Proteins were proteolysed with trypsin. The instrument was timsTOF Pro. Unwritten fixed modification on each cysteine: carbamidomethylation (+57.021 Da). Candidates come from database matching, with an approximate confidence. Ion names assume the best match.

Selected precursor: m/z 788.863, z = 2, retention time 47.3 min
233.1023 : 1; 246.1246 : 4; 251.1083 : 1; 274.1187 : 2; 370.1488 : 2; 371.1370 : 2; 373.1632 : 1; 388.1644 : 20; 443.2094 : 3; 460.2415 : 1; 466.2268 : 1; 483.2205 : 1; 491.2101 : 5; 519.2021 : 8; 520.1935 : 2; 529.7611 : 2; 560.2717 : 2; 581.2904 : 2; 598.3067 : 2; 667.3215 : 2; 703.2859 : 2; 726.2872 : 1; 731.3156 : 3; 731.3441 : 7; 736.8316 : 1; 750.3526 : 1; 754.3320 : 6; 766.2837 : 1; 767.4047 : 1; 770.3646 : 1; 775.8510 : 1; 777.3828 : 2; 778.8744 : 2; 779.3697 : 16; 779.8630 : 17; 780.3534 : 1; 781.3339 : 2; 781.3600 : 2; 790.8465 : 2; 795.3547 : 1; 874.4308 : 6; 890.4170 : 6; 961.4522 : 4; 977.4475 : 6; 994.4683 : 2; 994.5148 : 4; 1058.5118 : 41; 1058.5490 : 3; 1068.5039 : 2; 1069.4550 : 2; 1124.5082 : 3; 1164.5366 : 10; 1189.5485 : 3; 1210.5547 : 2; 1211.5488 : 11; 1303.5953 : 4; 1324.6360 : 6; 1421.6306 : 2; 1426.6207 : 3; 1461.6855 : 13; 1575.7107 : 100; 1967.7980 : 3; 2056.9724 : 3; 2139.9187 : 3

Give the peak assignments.
460.2415: y4
777.3828: y7
874.4308: y8
961.4522: y9
1058.5118: y10
529.7611: y10 2+
1189.5485: y11
1303.5953: y12
274.1187: b2
388.1644: b3
519.2021: b4
703.2859: b6
443.2094: y4-NH3
994.5148: y10-CH4SO
370.1488: b3-H2O
371.1370: b3-NH3
246.1246: a2
491.2101: a4
779.8630: prec-H2O 2+
780.3534: prec-NH3 2+

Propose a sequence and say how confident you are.
CLNMPSPAVM(ox)DPTK, probability 0.99

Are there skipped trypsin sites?
There are none.

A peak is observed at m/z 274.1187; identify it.
It is b2 at m/z 274.1187: the first 2 residues (CL), charge 1+.

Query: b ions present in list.
b2, b3, b4 and b6.

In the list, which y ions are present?
y4, y7, y8, y9, y10, y11 and y12.